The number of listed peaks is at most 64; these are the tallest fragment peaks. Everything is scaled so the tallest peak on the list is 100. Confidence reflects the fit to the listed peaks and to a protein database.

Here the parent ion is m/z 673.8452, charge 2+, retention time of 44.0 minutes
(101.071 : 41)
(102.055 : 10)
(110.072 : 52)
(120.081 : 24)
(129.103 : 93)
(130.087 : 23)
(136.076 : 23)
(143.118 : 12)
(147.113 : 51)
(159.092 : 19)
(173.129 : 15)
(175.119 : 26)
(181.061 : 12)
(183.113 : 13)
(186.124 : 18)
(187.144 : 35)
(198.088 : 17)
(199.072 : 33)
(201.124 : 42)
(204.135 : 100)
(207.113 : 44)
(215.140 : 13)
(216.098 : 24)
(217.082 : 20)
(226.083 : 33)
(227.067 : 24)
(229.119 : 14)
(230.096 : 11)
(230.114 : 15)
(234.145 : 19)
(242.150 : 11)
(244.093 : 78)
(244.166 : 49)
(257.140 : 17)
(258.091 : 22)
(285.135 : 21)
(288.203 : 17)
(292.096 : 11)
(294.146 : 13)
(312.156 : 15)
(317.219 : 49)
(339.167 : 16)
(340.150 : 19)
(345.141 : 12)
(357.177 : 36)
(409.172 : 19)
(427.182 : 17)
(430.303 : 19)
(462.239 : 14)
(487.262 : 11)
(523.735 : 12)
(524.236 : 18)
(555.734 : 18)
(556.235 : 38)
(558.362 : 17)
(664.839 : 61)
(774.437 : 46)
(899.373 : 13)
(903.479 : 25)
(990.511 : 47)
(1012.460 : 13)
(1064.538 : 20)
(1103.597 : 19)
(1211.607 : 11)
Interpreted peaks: [(147.113, "y_1"), (204.135, "y_2"), (317.219, "y_3"), (430.303, "y_4"), (558.362, "y_5"), (774.437, "y_7"), (903.479, "y_8"), (990.511, "y_9"), (1103.597, "y_10"), (244.093, "b_2"), (357.177, "b_3"), (129.103, "y_1-H2O"), (130.087, "y_1-NH3"), (186.124, "y_2-H2O"), (226.083, "b_2-H2O"), (227.067, "b_2-NH3"), (339.167, "b_3-H2O"), (340.150, "b_3-NH3"), (427.182, "b_4-NH3"), (899.373, "b_8-H2O"), (1012.460, "b_9-H2O"), (101.071, "a_1"), (216.098, "a_2"), (664.839, "prec-H2O²⁺"), (173.129, "int. LS-CO"), (183.113, "int. LS-H2O"), (199.072, "int. SE-H2O"), (201.124, "int. LS"), (217.082, "int. SE"), (229.119, "int. DL"), (242.150, "int. QL"), (345.141, "int. TDQ"), (102.055, "imm E")]
Candidate sequences:
  QDLSETDQLLGK, near certain
Molecular formula: C56H95N15O23
Monoisotopic mass: 1345.6725 Da
Explained intensity: 62%
Backbone bonds with an ion: 9 of 11
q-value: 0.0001
Source protein: [F-actin]-monooxygenase MICAL1 (Mical1, Q8VDP3)
Residues: 311-322
Species: Mus musculus
Precursor neutral mass: 1345.676 Da
Order not shown by the fragments: Q1-D2, T6-D7

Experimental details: organism=Mus musculus. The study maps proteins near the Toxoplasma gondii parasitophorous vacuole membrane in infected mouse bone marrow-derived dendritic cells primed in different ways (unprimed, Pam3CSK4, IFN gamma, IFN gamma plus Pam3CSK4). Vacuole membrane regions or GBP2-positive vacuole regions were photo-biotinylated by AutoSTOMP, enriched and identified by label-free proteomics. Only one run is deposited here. The sample: strain: T. gondii ME49 expressing GFP and luciferase; material: bone marrow-derived dendritic cells; treatment: Toxoplasma gondii infection; time: 2 h post-infection. For digestion, trypsin was used. How were the spectra acquired? On Q Exactive HF, using HCD.